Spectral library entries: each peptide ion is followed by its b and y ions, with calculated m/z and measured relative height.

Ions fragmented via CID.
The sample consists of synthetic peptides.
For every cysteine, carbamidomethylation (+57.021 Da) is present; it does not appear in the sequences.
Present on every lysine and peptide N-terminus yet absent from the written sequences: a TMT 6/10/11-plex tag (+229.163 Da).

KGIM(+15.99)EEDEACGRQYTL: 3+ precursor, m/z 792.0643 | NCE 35
```text
  379.270; 20 <b3^2+>
  581.831; 20 <b6^2+>
  639.344; 100 <b7^2+>
  703.866; 40 <b8^2+>
  737.394; 20 <y6>
  739.384; 40 <b9^2+>
  897.425; 40 <y7>
  968.462; 40 <y8>
  1097.504; 80 <y9>
  1212.531; 20 <y10>
```

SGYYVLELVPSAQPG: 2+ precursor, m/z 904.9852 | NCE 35
```text
  301.151; 3 <y3>
  459.220; 2 <y5>
  556.273; 44 <y6>
  655.341; 8 <y7>
  768.425; 2 <y8>
  799.419; 3 <b5>
  912.503; 2 <b6>
  1041.545; 4 <b7>
  1154.630; 13 <b8>
  1253.698; 100 <b9>
  1350.751; 3 <b10>
  1508.820; 7 <b12>
  1636.878; 17 <b13>
```

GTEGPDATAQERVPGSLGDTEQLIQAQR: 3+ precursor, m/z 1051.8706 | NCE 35
```text
  374.215; 2 <y3>
  388.239; 4 <b2>
  502.273; 4 <y4>
  517.282; 26 <b3>
  574.303; 11 <b4>
  615.357; 4 <y5>
  629.823; 1 <y11^2+>
  671.356; 2 <b5>
  721.857; 24 <b12^2+>
  728.441; 5 <y6>
  729.881; 2 <y13^2+>
  758.392; 3 <y14^2+>
  771.391; 11 <b13^2+>
  786.383; 80 <b6>
  806.918; 3 <y15^2+>
  819.918; 2 <b14^2+>
  848.429; 5 <b15^2+>
  856.500; 20 <y7>
  857.420; 16 <b7>
  891.945; 7 <b16^2+>
  934.503; 42 <y17^2+>
  948.487; 8 <b17^2+>
  958.468; 11 <b8>
  976.997; 12 <b18^2+>
  985.543; 18 <y8>
  999.024; 16 <y18^2+>
  1029.505; 38 <b9>
  1034.511; 83 <b19^2+>
  1063.053; 3 <y19^2+>
  1085.035; 4 <b20^2+>
  1086.590; 100 <y9>
  1098.572; 7 <y20^2+>
  1149.556; 32 <b21^2+>
  1157.564; 8 <b10>
  1184.614; 94 <y22^2+>
  1201.617; 5 <y10>
  1213.585; 21 <b22^2+>
  1242.128; 5 <y23^2+>
  1258.639; 12 <y11>
  1270.127; 17 <b23^2+>
  1286.606; 16 <b11>
  1290.654; 16 <y24^2+>
  1319.165; 38 <y25^2+>
  1326.669; 17 <b24^2+>
  1371.723; 5 <y12>
  1383.686; 12 <y26^2+>
  1390.699; 14 <b25^2+>
  1426.217; 13 <b26^2+>
  1434.210; 14 <y27^2+>
  1442.707; 3 <b12>
  1458.755; 3 <y13>
  1490.246; 22 <b27^2+>
  1515.776; 3 <y14>
  1541.776; 4 <b13>
  1612.829; 38 <y15>
  1695.850; 2 <b15>
  1711.897; 6 <y16>
  1782.882; 2 <b16>
  1867.998; 2 <y17>
```

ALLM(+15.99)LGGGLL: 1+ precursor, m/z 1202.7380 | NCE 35
```text
  414.291; 5 <b2>
  527.375; 10 <b3>
  674.411; 11 <b4>
  787.495; 8 <b5>
  789.454; 2 <y8>
  844.516; 9 <b6>
  901.538; 17 <b7>
  902.538; 10 <y9>
  958.559; 37 <b8>
  1071.643; 100 <b9>
```

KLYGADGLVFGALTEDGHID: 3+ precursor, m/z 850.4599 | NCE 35
```text
  343.143; 1 <y6^2+>
  350.760; 1 <b2^2+>
  384.188; 3 <y3>
  432.291; 4 <b3^2+>
  441.209; 8 <y4>
  496.321; 3 <b5^2+>
  553.834; 78 <b6^2+>
  556.236; 8 <y5>
  582.345; 26 <b7^2+>
  587.428; 4 <b1>
  638.887; 73 <b8^2+>
  685.279; 6 <y6>
  688.421; 100 <b9^2+>
  722.359; 3 <y14^2+>
  761.955; 31 <b10^2+>
  786.326; 23 <y7>
  790.466; 47 <b11^2+>
  815.391; 6 <y16^2+>
  825.985; 50 <b12^2+>
  863.576; 1 <b3>
  882.527; 30 <b13^2+>
  899.411; 8 <y8>
  925.434; 1 <y18^2+>
  933.050; 5 <b14^2+>
  970.448; 6 <y9>
  997.572; 11 <b15^2+>
  1027.469; 20 <y10>
  1055.085; 31 <b16^2+>
  1083.596; 29 <b17^2+>
  1106.661; 5 <b6>
  1152.125; 3 <b18^2+>
  1163.682; 1 <b7>
  1174.537; 26 <y11>
  1273.606; 6 <y12>
  1276.767; 6 <b8>
  1375.835; 5 <b9>
  1443.711; 6 <y14>
  1522.903; 3 <b10>
  1686.797; 1 <y17>
```